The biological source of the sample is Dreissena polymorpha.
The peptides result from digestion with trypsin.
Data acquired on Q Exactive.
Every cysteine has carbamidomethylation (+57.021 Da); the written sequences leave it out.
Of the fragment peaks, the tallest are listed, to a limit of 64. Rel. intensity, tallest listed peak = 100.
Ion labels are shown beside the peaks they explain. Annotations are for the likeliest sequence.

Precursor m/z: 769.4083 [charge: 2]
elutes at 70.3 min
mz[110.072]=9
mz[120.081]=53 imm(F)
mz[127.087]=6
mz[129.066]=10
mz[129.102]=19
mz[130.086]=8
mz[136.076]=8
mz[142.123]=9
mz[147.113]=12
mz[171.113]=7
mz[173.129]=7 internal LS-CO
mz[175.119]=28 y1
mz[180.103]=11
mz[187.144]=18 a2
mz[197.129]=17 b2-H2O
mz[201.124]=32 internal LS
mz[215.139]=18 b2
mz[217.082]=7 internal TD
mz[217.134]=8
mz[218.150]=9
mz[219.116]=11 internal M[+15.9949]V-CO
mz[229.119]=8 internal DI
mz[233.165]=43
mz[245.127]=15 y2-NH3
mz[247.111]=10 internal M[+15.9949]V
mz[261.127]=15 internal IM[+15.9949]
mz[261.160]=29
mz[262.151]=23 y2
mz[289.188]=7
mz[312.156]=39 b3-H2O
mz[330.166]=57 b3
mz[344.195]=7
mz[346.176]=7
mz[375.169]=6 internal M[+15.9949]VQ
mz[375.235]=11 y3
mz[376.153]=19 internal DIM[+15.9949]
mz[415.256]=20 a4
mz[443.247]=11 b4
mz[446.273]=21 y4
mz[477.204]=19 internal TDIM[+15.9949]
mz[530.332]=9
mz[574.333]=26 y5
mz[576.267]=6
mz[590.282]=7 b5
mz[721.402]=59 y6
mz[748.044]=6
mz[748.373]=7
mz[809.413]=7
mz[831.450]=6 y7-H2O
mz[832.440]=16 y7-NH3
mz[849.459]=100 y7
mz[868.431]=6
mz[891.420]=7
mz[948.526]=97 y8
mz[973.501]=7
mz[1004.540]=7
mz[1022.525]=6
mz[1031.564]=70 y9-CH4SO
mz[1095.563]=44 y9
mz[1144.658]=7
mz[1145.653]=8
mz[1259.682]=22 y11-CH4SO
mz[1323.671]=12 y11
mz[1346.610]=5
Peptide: LTDIM[+15.9949]VQFQALSR
Est. probability: 99%
PTMs: oxidation on M5; Molecular formula: C67H112N18O21S; Monoisotopic mass: 1536.7970 Da; Precursor error: +3.3 ppm; Bond coverage: 11 of 12; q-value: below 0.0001